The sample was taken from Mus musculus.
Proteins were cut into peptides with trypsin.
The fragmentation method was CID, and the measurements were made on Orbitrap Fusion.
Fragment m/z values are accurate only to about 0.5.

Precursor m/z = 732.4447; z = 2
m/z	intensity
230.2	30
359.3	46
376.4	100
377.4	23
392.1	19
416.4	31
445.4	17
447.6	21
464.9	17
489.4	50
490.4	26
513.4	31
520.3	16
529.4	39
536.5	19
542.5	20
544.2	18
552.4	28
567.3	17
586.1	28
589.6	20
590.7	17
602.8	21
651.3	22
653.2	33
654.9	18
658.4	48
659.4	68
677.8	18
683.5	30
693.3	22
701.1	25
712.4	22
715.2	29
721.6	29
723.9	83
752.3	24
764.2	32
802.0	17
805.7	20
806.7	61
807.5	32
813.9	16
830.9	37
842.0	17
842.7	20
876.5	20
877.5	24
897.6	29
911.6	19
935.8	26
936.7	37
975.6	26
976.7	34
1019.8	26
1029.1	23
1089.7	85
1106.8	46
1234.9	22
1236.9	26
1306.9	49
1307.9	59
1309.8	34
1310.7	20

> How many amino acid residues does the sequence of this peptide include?
Number of residues: 9.

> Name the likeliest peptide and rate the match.
(+229.16)-EGLEFAVIK(+229.16) [high]

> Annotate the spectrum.
y1: 376.4
parent-18^2: 723.9
y4: 659.4
y5: 806.7
y2: 489.4
b4: 658.4
b1: 359.3
b3: 529.4
y5 13C: 807.5
b2: 416.4
y6: 935.8
b7: 975.6
y1 13C: 377.4
b6: 876.5